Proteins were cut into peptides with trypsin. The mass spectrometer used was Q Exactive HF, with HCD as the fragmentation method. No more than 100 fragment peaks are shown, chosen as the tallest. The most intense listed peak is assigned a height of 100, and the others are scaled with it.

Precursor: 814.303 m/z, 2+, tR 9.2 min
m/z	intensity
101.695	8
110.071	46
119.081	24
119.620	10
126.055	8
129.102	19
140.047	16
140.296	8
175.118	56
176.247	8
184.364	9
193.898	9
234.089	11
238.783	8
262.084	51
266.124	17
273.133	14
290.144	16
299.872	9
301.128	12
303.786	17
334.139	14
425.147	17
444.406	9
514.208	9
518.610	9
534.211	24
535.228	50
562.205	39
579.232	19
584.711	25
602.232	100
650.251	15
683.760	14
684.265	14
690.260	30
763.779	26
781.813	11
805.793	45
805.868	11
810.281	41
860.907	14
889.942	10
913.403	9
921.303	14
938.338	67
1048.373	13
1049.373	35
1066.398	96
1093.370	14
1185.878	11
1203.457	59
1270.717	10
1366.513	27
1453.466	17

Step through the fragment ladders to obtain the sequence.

The precursor at m/z 814.303 with charge 2+ has a neutral mass of 1626.591 Da.

The y ladder begins at 19.018 (water plus a proton) and is read from the C-terminus:
y1 175.118: +156.100 = R
y2 290.144: +115.026 = D
y4 535.228: +245.084 = possibly M + N (order not shown)
y5 650.251: +115.023 = D
y6 810.281: +160.030 = C(+57.02)
y7 938.338: +128.057 = Q
y8 1066.398: +128.060 = Q
y9 1203.457: +137.059 = H
y10 1366.513: +163.056 = Y
From: last y ion; to: whole peptide (MH+); difference: 261.09 = possibly C(+57.02) + T, or M(+15.99) + N (order not shown)

In the b series, reading runs from the N-terminus and begins at a proton (1.007):
b2 262.084: +261.077 = possibly C(+57.02) + T, or M(+15.99) + N (order not shown)
b3 425.147: +163.063 = Y
b4 562.205: +137.058 = H
b5 690.260: +128.055 = Q
b ion 1093.370: +403.110 = residues not identified by this step

These steps get as far as {261.077}YHQQC[Carbamidomethyl]D{245.084}DR, leaving the gaps open.

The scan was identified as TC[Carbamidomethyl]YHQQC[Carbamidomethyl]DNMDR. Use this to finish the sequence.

TC[Carbamidomethyl] accounts for the 261.077 gap (calc. 261.078).
NM accounts for the 245.084 gap (calc. 245.083).
The peptide's calculated mass is 1626.597 Da.

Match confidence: almost certain, 99%
Annotation: 110.071 = imm H, 175.118 = y(1), 234.089 = a(2), 262.084 = b(2), 266.124 = int HQ, 273.133 = int YH-CO, 290.144 = y(2), 301.128 = int YH, 425.147 = b(3), 534.211 = a(4), 535.228 = y(4), 562.205 = b(4), 602.232 = y(9)++, 650.251 = y(5), 683.760 = y(10)++, 684.265 = y(10)++ 13C, 690.260 = b(5), 763.779 = y(11)++, 805.793 = p-NH3++, 810.281 = y(6), 921.303 = y(7)-NH3, 938.338 = y(7), 1049.373 = y(8)-NH3, 1066.398 = y(8), 1093.370 = b(8), 1203.457 = y(9), 1366.513 = y(10)